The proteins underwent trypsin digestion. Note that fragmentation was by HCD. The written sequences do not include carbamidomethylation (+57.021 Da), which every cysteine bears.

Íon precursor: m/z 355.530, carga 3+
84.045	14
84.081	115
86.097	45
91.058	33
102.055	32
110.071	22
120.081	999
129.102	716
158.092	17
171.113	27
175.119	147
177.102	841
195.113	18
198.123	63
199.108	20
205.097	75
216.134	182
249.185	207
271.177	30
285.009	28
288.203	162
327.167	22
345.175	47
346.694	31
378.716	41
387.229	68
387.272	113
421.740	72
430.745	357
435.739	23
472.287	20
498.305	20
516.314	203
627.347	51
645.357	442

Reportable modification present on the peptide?
No.

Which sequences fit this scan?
{"GFSKEEVIR": "99%"}

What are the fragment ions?
175.119 y1 | 288.203 y2 | 387.272 y3 | 516.314 y4 | 645.357 y5 | 387.229 y6^2 | 430.745 y7^2 | 205.097 b2 | 158.092 y1-NH3 | 271.177 y2-NH3 | 498.305 y4-H2O | 627.347 y5-H2O | 378.716 y6-NH3^2 | 421.740 y7-H2O^2 | 177.102 a2 | 198.123 internal-SK-H2O | 216.134 internal-SK | 327.167 internal-SKE-H2O | 345.175 internal-SKE | 84.045 imm. E-H2O | 84.081 imm. K-NH3 | 86.097 imm. L/I | 102.055 imm. E | 120.081 imm. F